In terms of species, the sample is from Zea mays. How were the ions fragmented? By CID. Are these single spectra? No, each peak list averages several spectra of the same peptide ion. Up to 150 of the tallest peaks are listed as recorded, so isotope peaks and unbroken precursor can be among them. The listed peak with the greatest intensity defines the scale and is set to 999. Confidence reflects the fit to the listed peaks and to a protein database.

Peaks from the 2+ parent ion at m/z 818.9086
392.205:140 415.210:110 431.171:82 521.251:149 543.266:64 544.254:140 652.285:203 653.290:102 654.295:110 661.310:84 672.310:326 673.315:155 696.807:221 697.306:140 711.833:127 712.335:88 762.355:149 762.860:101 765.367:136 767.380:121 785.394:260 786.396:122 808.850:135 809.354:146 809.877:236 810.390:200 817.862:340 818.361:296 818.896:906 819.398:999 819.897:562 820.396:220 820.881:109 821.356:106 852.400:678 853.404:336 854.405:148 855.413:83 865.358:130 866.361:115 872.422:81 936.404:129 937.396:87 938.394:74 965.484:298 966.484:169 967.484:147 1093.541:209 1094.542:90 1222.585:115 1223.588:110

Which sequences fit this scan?
* ITAEEQISLMEGSTK, 0.99

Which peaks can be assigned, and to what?
819.398 = prec^2 13C; 818.896 = prec^2; 852.400 = y8; 819.897 = prec^2 13C2; 853.404 = y8 13C; 672.310 = b6; 965.484 = y9; 785.394 = b7; 820.396 = prec^2 13C3; 1093.541 = y10; 652.285 = y6; 810.390 = prec-17^2; 966.484 = y9 13C; 673.315 = b6 13C; 521.251 = y5; 762.355 = y14^2; 854.405 = y8 13C2; 967.484 = y9 13C2; 544.254 = b5; 392.205 = y4; 765.367 = y7; 711.833 = y13^2; 786.396 = b7 13C; 767.380 = b7-18; 1222.585 = y11; 1223.588 = y11 13C; 654.295 = b6-18; 415.210 = b4; 653.290 = y6 13C; 762.860 = y14^2 13C; 1094.542 = y10 13C; 712.335 = y13^2 13C; 855.413 = y8 13C3; 431.171 = TAEE internal; 872.422 = b8